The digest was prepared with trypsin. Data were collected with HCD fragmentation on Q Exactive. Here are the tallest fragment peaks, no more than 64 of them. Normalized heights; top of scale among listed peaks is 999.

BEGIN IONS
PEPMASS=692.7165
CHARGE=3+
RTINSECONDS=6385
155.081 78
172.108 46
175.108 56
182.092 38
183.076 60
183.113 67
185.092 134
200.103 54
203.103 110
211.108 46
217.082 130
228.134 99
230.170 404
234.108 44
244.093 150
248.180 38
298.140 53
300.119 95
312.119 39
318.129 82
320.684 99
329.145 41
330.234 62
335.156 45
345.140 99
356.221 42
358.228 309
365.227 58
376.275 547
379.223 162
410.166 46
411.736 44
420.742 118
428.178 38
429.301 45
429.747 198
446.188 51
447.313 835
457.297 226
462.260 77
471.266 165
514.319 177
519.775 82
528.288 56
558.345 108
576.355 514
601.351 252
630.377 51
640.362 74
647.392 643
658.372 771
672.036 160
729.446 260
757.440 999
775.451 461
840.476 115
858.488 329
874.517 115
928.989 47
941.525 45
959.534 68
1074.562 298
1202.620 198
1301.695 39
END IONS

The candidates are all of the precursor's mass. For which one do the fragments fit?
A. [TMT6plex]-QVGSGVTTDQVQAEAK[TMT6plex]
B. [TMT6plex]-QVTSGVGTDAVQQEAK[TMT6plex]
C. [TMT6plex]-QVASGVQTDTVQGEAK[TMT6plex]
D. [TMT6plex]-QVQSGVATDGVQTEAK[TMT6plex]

[TMT6plex]-QVGSGVTTDQVQAEAK[TMT6plex], choice A. Matching the b and y ions to the spectrum gives 17 for A, 9 for B, 5 for C and 5 for D.

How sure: 99%
Fragment ions: 376.275 (y1); 447.313 (y2); 576.355 (y3); 647.392 (y4); 775.451 (y5); 874.517 (y6); 358.228 (b1); 457.297 (b2); 514.319 (b3); 601.351 (b4); 658.372 (b5); 757.440 (b6); 858.488 (b7); 959.534 (b8); 1074.562 (b9); 1202.620 (b10); 1301.695 (b11); 558.345 (y3-H2O); 379.223 (y5-H2O^2); 640.362 (b5-H2O); 840.476 (b7-H2O); 941.525 (b8-H2O); 330.234 (a1); 429.301 (a2); 630.377 (a5); 729.446 (a6); 172.108 (int(QA-CO)); 175.108 (int(TT-CO)); 185.092 (int(TT-H2O)); 200.103 (int(QA)); 203.103 (int(TT)); 217.082 (int(TD)); 228.134 (int(QV)); 244.093 (int(DQ)); 300.119 (int(TTD-H2O)); 318.129 (int(TTD)); 329.145 (int(QAE)); 345.140 (int(TDQ)); 446.188 (int(TTDQ)); 230.170 (whole tag)